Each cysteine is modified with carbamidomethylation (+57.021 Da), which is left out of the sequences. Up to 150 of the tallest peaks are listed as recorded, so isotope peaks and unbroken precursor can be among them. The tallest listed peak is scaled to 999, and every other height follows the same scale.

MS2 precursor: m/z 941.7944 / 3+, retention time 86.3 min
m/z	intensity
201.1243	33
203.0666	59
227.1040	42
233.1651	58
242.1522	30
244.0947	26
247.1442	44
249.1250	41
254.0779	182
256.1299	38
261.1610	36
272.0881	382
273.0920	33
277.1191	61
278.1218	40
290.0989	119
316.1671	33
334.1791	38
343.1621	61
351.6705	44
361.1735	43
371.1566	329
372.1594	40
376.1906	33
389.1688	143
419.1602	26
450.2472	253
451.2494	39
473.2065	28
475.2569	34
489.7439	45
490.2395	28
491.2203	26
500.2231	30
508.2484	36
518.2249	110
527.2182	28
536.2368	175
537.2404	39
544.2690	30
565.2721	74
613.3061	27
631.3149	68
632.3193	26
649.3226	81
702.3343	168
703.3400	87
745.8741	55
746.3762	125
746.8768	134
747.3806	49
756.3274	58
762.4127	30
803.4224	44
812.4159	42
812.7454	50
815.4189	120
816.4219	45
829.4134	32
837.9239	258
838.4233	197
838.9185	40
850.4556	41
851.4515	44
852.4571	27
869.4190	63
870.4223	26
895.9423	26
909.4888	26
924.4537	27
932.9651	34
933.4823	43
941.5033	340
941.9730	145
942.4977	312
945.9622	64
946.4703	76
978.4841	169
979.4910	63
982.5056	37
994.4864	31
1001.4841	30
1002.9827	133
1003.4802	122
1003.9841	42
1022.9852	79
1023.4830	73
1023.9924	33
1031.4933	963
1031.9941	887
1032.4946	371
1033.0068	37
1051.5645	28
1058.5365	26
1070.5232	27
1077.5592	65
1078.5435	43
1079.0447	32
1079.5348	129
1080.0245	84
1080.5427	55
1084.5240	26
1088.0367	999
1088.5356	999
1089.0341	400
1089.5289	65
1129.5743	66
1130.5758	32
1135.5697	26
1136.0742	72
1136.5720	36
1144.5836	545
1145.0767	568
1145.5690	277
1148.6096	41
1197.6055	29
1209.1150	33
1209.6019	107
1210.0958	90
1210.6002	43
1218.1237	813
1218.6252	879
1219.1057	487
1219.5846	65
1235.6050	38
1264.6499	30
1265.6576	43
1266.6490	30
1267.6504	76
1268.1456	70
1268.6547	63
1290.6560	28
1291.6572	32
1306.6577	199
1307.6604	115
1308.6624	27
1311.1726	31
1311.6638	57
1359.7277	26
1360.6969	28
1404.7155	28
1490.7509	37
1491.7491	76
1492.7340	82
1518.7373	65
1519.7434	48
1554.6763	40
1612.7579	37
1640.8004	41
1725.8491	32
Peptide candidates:
1. DSSVFILGNTDRPDASAVYLHDFQR (confident)
Theoretical neutral mass: 2822.3624 Da | Cleavages seen: 17 of 24 | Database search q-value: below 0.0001 | Taxon: Homo sapiens | Stretches of unproven order: D1-S2, T10-D11, P13-D14, A15-A17, F23-R25
Assignments:
203.0666	b2
233.1651	internal FI-CO
247.1442	internal VF
261.1610	internal FI
272.0881	b3-H2O
273.0920	b3-H2O M+1
290.0989	b3
316.1671	internal SVF-H2O
334.1791	internal SVF
351.6705	y5++
361.1735	a4
371.1566	b4-H2O
372.1594	b4-H2O M+1
389.1688	b4
450.2472	y3
451.2494	y3 M+1
489.7439	y7++
518.2249	b5-H2O
536.2368	b5
537.2404	b5 M+1
565.2721	y4
631.3149	b6-H2O
632.3193	b6-H2O M+1
649.3226	b6
702.3343	y5
703.3400	y5 M+1
762.4127	b7
815.4189	y6
816.4219	y6 M+1
829.4134	y14-NH3++
837.9239	y14++
838.4233	y14++ M+1
838.9185	y14++ M+2
945.9622	y16++
946.4703	y16++ M+1
978.4841	y7
979.4910	y7 M+1
1002.9827	y17++
1003.4802	y17++ M+1
1003.9841	y17++ M+2
1022.9852	y18-NH3++
1023.4830	y18-NH3++ M+1
1023.9924	y18-NH3++ M+2
1031.4933	y18++
1031.9941	y18++ M+1
1032.4946	y18++ M+2
1077.5592	y8
1088.0367	y19++
1088.5356	y19++ M+1
1089.0341	y19++ M+2
1089.5289	y19++ M+3
1135.5697	y20-H2O++
1136.0742	y20-NH3++
1136.5720	y20-NH3++ M+1
1144.5836	y20++
1145.0767	y20++ M+1
1145.5690	y20++ M+2
1209.1150	y21-H2O++
1209.6019	y21-NH3++
1210.0958	y21-NH3++ M+1
1210.6002	y21-NH3++ M+2
1218.1237	y21++
1218.6252	y21++ M+1
1267.6504	y22++
1268.1456	y22++ M+1
1268.6547	y22++ M+2
1306.6577	y11
1307.6604	y11 M+1
1308.6624	y11 M+2
1311.1726	y23++
1311.6638	y23++ M+1
1518.7373	y13
1519.7434	y13 M+1

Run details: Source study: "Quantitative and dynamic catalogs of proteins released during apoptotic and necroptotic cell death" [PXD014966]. Organism of origin: Homo sapiens. Sample conditions: time: 7 h; method: label-free. The protease used was trypsin. Peptides were fragmented with HCD.